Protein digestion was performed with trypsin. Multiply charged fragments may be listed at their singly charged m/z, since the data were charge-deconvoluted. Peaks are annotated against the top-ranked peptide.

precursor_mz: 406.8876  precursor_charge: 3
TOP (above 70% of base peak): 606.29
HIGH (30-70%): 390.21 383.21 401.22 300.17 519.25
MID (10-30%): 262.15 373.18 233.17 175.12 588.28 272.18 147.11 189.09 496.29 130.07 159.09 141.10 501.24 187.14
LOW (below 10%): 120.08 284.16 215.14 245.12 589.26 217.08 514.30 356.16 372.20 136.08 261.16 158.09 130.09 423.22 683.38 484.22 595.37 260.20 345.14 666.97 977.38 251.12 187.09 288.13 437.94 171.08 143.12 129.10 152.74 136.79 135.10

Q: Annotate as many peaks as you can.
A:
y1-NH3: 158.09
imm(W): 159.09
y1: 175.12
int(TL-CO): 187.14
int(SE-CO): 189.09
int(TL): 215.14
int(SE): 217.08
y2-NH3: 245.12
y4-H2O++: 251.12
y2: 262.15
a2: 272.18
int(WT): 288.13
b2: 300.17
y3-H2O: 372.20
y3-NH3: 373.18
b3-H2O: 383.21
y3: 390.21
b3: 401.22
b4-H2O: 496.29
y4-H2O: 501.24
b4: 514.30
y4: 519.25
y5-H2O: 588.28
y5-NH3: 589.26
y5: 606.29

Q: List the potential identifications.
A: LWTLVSEQSR (confident)

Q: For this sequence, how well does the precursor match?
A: That is an error of +0.4 ppm, since the calculated m/z is 406.8874.

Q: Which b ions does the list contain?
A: b2, b3 and b4.